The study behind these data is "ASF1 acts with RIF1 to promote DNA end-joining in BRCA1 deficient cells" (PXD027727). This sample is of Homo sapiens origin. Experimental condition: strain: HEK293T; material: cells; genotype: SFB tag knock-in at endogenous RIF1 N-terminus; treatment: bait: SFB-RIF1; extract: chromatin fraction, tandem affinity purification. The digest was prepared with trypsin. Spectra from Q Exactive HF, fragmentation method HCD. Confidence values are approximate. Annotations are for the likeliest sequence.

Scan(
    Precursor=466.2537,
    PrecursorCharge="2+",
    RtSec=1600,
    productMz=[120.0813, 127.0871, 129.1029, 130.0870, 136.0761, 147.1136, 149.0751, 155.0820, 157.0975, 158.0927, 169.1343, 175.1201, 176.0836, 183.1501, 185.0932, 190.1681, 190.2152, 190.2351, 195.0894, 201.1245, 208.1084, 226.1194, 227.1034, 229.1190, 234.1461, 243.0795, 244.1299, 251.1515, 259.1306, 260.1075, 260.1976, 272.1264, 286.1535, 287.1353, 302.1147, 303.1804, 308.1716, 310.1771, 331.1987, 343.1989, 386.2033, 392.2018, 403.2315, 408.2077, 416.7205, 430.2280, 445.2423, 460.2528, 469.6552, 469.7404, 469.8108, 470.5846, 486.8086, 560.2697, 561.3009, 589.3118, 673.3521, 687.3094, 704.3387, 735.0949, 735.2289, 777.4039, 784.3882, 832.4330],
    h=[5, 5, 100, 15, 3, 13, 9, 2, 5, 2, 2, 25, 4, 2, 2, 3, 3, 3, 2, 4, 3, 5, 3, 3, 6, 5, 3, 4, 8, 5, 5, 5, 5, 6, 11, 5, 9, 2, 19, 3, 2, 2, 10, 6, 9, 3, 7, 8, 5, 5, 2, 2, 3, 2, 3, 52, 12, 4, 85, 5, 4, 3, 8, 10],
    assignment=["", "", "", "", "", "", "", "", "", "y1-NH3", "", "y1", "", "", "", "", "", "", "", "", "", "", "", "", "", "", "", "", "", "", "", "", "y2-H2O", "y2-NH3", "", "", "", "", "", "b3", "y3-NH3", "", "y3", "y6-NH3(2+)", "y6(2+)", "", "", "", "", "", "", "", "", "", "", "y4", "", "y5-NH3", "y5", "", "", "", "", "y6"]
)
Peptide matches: {"VKDWVER": "99%"}
Modified residues: none
Molecular formula: C42H66N12O12
Precursor mass error: +0.6 ppm
Matched intensity: 38%
Backbone bonds with an ion: 5 of 6
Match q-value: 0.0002
Protein match: Acetyl-CoA carboxylase 1 (ACACA, Q13085)
Protein positions: 878-884
Species: Homo sapiens
Observed mass: 930.493 Da
Order not fixed by the main ion series: V5-E6
Likely interfering peptide: MQLDNPSK [z=2] - y1 147.1136, y2 234.1461, b2 260.1075, y3 331.1987, y4 445.2423, y5 560.2697, y6 673.3521